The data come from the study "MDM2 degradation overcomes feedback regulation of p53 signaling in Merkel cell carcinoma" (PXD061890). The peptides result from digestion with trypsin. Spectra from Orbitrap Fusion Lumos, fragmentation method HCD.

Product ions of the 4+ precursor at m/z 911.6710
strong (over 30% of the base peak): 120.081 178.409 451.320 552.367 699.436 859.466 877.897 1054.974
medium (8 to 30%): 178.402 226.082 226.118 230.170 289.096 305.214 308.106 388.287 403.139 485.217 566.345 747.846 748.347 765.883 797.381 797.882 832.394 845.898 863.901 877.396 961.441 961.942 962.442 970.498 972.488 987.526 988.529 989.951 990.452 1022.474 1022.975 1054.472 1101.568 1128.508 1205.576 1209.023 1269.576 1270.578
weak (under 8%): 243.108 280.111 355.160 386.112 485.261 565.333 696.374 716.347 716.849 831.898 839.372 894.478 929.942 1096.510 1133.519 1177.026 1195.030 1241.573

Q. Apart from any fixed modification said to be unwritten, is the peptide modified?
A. Yes. Mods: a TMTpro tag on the N-terminus, oxidation on M1, carbamidomethylation on C6, carbamidomethylation on C11, carbamidomethylation on C17, carbamidomethylation on C21 and a TMTpro tag on K24.

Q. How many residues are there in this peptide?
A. 24 residues in total.

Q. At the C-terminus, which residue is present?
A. It is lysine (K).

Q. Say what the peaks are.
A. 451.32: y1+ +K[TMTpro]; 552.37: y2+ +T; 699.44: y3+ +F; 859.47: y4+ +C[Carbamidomethyl]; 987.53: y5+ +Q; 1101.57: y6+ +N; 565.33: b2+ +[TMTpro]-M[Oxidation]L; 696.37: b3+ +M; 972.49: b5+ +FE; 1269.58: b7+ +C[Carbamidomethyl]H; 747.85: b9++ +PQ; 797.38: b10++ +V; 877.40: b11++ +C[Carbamidomethyl]; 961.44: b13++ +PA; 989.95: b14++ +G; 1054.47: b15++ +E; 970.50: y5-NH3+; 485.26: y5-H2O++; 1205.58: b7-CH4SO+; 1241.57: a7+; 226.12: internal PQ; 243.11: internal QN; 280.11: internal FC[Carbamidomethyl]-CO; 289.10: internal C[Carbamidomethyl]Q; 308.11: internal FC[Carbamidomethyl]; 355.16: internal PAGE; 403.14: internal C[Carbamidomethyl]QN; 485.22: internal PQVC[Carbamidomethyl]; 120.08: immonium F; 305.21: cleaved tag; 748.35: b9++ isotope; 797.88: b10++ isotope; 877.90: b11++ isotope; 961.94: b13++ isotope; 962.44: b13++ 2nd isotope; 988.53: y5+ isotope; 990.45: b14++ isotope

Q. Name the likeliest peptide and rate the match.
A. [TMTpro]-M[Oxidation]LMFEC[Carbamidomethyl]HPQVC[Carbamidomethyl]PAGEFC[Carbamidomethyl]QNQC[Carbamidomethyl]FTK[TMTpro] (0.95); [TMTpro]-MLM[Oxidation]FEC[Carbamidomethyl]HPQVC[Carbamidomethyl]PAGEFC[Carbamidomethyl]QNQC[Carbamidomethyl]FTK[TMTpro] (0.05)
Same sequence; the site is what is uncertain.